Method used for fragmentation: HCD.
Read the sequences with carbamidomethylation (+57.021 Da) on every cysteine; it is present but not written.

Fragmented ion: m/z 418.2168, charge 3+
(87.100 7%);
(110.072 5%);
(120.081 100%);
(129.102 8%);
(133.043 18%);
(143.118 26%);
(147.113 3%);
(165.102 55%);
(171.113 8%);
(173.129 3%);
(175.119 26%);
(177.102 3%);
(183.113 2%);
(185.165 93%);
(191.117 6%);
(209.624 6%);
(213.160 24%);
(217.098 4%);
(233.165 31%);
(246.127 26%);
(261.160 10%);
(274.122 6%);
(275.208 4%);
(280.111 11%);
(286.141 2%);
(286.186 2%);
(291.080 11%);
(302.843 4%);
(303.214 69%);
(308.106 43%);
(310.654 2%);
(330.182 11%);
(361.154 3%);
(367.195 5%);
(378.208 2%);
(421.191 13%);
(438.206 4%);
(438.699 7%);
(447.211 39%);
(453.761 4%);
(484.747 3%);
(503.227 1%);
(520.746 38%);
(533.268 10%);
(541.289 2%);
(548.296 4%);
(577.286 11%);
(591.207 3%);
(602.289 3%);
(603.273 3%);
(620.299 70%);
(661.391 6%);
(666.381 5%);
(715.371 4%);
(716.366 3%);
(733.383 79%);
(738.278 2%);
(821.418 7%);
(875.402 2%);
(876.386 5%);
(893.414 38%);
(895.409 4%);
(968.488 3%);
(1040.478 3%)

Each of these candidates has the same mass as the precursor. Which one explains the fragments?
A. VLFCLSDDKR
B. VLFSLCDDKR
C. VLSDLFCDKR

A, namely VLFCLSDDKR.

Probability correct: 99%
Peaks accounted for:
120.081: immonium F
185.165: a2
733.383: y6
620.299: y5
303.214: y2
308.106: internal-FC
447.211: y7²⁺
520.746: y8²⁺
893.414: y7
233.165: internal-LF-CO
246.127: internal-CL-CO
175.119: y1
213.160: b2
133.043: immonium C(cam)
421.191: internal-LFC
280.111: internal-FC-CO
577.286: y9²⁺
533.268: y4
261.160: internal-LF
438.699: y7-NH3²⁺
274.122: internal-CL
209.624: y3²⁺
367.195: y6²⁺
876.386: y7-NH3
715.371: y6-H2O
438.206: y7-H2O²⁺
602.289: y5-H2O
1040.478: y8
603.273: y5-NH3
361.154: internal-CLS
310.654: y5²⁺
875.402: y7-H2O
286.186: y2-NH3